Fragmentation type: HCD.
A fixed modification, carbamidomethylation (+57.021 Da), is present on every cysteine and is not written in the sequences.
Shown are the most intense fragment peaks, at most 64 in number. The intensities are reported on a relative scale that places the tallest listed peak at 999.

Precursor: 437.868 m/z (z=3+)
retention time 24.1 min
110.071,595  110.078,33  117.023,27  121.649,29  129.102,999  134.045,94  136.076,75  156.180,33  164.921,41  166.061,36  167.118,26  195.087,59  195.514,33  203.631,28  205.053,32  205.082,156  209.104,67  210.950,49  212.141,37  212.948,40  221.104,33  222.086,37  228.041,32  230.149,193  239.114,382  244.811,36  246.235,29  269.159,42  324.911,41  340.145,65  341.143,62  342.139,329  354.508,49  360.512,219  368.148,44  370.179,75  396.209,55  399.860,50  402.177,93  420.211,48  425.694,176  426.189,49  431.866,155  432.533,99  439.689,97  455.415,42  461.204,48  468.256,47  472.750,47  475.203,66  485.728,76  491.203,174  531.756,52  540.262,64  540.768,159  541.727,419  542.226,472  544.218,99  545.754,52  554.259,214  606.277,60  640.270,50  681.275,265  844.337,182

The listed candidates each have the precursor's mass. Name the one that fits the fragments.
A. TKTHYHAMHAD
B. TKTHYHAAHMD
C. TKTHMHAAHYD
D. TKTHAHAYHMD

Answer: A (TKTHYHAMHAD). b and y ions matched: 14 for A, 10 for B, 6 for C and 6 for D.

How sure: firm, 99%
Identified fragments: y1 at 134.045; y2 at 205.082; y3 at 342.139; y5 at 544.218; y6 at 681.275; y6^2 at 341.143; y7 at 844.337; y8^2 at 491.203; y9^2 at 541.727; b2 at 230.149; b4 at 468.256; b7^2 at 420.211; b8^2 at 485.728; b9^2 at 554.259; b2-18 at 212.141; b9-17^2 at 545.754; parent-18^3 at 431.866; int. HA at 209.104; int. TH-18 at 221.104; int. TH at 239.114; int. HAM at 340.145; int. THY at 402.177; immonium H at 110.071; immonium Y at 136.076; y9^2 isotope at 542.226